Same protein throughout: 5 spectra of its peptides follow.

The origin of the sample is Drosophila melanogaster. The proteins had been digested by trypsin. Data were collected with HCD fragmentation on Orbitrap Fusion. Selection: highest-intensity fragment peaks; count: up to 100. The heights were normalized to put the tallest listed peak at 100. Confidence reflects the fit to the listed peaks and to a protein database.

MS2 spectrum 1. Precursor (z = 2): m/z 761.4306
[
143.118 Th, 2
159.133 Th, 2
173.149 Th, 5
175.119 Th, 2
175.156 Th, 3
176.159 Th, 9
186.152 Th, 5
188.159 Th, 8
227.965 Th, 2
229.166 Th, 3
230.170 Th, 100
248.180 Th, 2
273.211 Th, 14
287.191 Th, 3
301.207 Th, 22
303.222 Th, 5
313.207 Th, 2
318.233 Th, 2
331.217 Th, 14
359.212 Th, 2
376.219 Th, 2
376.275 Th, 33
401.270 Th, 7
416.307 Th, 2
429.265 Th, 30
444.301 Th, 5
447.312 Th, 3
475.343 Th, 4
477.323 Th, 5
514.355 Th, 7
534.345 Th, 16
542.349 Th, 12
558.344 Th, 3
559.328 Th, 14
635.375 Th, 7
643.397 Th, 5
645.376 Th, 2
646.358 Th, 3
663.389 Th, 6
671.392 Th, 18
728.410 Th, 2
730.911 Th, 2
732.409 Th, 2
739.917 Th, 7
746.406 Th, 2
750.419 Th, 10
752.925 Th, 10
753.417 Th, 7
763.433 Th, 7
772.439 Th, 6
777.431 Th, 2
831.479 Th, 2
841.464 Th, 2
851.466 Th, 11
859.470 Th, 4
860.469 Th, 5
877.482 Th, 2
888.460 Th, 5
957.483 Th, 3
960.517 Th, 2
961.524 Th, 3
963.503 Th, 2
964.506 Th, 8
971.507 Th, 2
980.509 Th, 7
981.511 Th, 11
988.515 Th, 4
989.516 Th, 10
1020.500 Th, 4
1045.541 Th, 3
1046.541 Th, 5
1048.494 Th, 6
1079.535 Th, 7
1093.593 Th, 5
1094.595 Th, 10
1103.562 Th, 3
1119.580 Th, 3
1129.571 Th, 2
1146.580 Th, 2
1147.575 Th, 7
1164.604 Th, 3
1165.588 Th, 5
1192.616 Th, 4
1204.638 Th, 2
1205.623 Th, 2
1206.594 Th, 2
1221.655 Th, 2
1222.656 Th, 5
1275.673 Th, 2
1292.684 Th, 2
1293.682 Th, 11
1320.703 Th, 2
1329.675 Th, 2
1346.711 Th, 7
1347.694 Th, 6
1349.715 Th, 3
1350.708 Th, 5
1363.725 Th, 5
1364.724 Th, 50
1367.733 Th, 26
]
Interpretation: [TMT6plex]-AQLETSEGTK[TMT6plex] [confident, 99%]
Peak identities: 376.28: y1 | 477.32: y2 | 534.35: y3 | 663.39: y4 | 750.42: y5 | 851.47: y6 | 980.51: y7 | 1093.59: y8 | 1221.66: y9 | 301.21: b1 | 429.27: b2 | 542.35: b3 | 671.39: b4 | 772.44: b5 | 859.47: b6 | 988.52: b7 | 1045.54: b8 | 1146.58: b9 | 645.38: y4-18 | 646.36: y4-17 | 732.41: y5-18 | 841.46: b6-18 | 273.21: a1 | 401.27: a2 | 514.36: a3 | 643.40: a4 | 831.48: a6 | 960.52: a7 | 230.17: tag ion | 961.52: a7 isotope

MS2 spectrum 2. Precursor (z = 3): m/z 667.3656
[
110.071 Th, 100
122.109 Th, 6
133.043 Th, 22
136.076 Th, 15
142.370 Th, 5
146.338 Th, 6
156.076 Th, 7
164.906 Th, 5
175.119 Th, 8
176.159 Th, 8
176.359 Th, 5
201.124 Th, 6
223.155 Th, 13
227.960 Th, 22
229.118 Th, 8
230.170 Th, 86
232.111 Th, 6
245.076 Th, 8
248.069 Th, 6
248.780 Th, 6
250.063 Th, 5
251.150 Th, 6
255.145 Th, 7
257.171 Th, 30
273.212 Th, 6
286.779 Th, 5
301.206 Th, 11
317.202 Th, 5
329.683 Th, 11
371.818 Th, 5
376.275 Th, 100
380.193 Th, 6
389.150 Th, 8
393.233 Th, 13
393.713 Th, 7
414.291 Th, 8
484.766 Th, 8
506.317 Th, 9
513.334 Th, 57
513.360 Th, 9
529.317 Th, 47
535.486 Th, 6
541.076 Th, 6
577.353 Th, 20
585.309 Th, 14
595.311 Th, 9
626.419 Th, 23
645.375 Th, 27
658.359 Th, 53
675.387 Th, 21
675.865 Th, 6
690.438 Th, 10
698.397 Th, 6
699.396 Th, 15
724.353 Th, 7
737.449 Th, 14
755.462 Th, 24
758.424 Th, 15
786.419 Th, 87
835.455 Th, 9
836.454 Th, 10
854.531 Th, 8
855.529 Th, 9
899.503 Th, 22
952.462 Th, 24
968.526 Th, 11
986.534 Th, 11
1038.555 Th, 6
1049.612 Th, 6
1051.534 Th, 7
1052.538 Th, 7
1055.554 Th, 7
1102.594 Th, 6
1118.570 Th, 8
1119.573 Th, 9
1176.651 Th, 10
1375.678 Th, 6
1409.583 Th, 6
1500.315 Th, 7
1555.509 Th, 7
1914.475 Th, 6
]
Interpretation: [TMT6plex]-ALDEQLSC[Carbamidomethyl]VELHK[TMT6plex] [confident, 99%]
Peak identities: 376.28: y1 | 513.33: y2 | 257.17: y2^2 | 626.42: y3 | 755.46: y4 | 854.53: y5 | 301.21: b1 | 414.29: b2 | 529.32: b3 | 658.36: b4 | 786.42: b5 | 899.50: b6 | 986.53: b7 | 737.45: y4-18 | 968.53: b7-18 | 273.21: a1 | 758.42: a5 | 201.12: internal LS | 223.16: internal LH-28 | 229.12: internal LD | 245.08: internal DE | 248.07: internal SC[Carbamidomethyl] | 251.15: internal LH | 380.19: internal ELH | 389.15: internal C[Carbamidomethyl]VE | 110.07: imm H | 133.04: imm C(cam) | 230.17: tag ion | 855.53: y5 isotope

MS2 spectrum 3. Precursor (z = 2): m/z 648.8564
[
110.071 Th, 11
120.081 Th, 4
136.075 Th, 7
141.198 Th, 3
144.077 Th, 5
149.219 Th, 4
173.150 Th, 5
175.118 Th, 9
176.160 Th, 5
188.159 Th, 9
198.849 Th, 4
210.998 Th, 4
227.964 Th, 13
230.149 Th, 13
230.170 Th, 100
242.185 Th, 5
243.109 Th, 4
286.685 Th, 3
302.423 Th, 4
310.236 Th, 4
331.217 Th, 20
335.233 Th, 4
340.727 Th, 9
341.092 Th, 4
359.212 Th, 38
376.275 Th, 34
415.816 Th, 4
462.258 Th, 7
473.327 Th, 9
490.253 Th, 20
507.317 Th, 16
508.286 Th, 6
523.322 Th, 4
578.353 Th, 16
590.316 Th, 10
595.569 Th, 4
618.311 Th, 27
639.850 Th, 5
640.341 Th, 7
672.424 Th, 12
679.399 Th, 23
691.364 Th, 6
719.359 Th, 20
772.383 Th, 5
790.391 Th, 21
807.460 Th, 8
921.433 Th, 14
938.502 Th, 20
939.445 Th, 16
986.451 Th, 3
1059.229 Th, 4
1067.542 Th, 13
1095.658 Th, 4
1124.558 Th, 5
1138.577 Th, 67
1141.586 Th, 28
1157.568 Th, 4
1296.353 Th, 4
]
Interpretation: [TMT6plex]-EMQTAMK[TMT6plex] [confident, 99%]
Peak identities: 376.28: y1 | 507.32: y2 | 578.35: y3 | 679.40: y4 | 807.46: y5 | 938.50: y6 | 359.21: b1 | 490.25: b2 | 618.31: b3 | 719.36: b4 | 790.39: b5 | 921.43: b6 | 772.38: b5-18 | 331.22: a1 | 462.26: a2 | 590.32: a3 | 691.36: a4 | 639.85: precursor-18^2 | 640.34: precursor-17^2 | 230.17: tag ion

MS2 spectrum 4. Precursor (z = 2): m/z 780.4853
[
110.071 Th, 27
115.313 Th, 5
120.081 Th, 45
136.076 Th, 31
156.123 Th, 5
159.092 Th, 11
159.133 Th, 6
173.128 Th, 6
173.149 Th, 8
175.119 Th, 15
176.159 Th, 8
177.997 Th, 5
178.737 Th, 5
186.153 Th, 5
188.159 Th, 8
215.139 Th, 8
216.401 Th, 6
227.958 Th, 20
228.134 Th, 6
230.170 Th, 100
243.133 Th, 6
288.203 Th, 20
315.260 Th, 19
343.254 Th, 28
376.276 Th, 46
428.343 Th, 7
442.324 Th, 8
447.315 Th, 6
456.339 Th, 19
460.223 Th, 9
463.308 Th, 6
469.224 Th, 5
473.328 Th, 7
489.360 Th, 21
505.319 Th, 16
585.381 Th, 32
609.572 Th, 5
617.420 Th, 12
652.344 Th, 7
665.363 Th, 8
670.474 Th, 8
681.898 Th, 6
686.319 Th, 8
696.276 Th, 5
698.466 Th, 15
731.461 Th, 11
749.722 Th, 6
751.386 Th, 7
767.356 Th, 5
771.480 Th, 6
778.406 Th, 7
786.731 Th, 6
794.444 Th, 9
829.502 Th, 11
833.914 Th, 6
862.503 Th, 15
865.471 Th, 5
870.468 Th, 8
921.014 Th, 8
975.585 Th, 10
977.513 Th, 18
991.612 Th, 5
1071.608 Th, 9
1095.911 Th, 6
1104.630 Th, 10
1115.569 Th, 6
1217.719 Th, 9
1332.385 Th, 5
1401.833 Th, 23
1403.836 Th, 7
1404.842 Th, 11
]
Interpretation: [TMT6plex]-LLELMNQLK[TMT6plex] [confident, 99%]
Peak identities: 376.28: y1 | 489.36: y2 | 617.42: y3 | 731.46: y4 | 862.50: y5 | 975.59: y6 | 1104.63: y7 | 1217.72: y8 | 343.25: b1 | 456.34: b2 | 585.38: b3 | 698.47: b4 | 829.50: b5 | 1071.61: b7 | 315.26: a1 | 428.34: a2 | 670.47: a4 | 771.48: precursor-18^2 | 230.17: tag ion

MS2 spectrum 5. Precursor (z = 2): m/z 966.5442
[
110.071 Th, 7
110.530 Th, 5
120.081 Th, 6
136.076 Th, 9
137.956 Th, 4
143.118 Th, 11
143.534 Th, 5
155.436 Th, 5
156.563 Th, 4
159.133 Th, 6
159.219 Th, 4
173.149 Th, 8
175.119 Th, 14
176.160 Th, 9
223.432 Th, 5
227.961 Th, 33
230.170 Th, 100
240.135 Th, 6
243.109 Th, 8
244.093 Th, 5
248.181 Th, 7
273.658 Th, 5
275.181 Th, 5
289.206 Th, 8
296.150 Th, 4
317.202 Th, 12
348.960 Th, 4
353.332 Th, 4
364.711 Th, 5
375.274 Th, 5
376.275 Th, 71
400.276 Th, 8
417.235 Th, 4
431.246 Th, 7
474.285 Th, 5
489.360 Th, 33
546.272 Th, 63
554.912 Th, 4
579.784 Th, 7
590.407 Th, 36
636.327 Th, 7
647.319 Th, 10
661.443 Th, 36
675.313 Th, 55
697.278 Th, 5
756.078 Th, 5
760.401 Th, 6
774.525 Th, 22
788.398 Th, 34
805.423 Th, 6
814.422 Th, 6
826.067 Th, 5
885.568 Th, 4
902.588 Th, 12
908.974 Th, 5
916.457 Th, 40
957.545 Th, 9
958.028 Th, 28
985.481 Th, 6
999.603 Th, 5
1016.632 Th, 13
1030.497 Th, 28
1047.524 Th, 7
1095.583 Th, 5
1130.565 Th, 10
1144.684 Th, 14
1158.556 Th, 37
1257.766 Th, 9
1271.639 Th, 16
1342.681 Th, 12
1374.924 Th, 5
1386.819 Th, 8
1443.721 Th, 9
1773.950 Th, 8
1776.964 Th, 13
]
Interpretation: [TMT6plex]-SNDELQNQLATLK[TMT6plex] [confident, 99%]
Peak identities: 376.28: y1 | 489.36: y2 | 590.41: y3 | 661.44: y4 | 774.53: y5 | 902.59: y6 | 1016.63: y7 | 1144.68: y8 | 1257.77: y9 | 1386.82: y10 | 317.20: b1 | 431.25: b2 | 546.27: b3 | 675.31: b4 | 788.40: b5 | 916.46: b6 | 1030.50: b7 | 1158.56: b8 | 1271.64: b9 | 1342.68: b10 | 1443.72: b11 | 885.57: y6-17 | 999.60: y7-17 | 289.21: a1 | 647.32: a4 | 760.40: a5 | 1130.57: a8 | 957.55: precursor-18^2 | 958.03: precursor-17^2 | 243.11: internal QN | 230.17: tag ion

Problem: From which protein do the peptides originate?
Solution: Rootletin, isoform D (Root, Q9VCD1).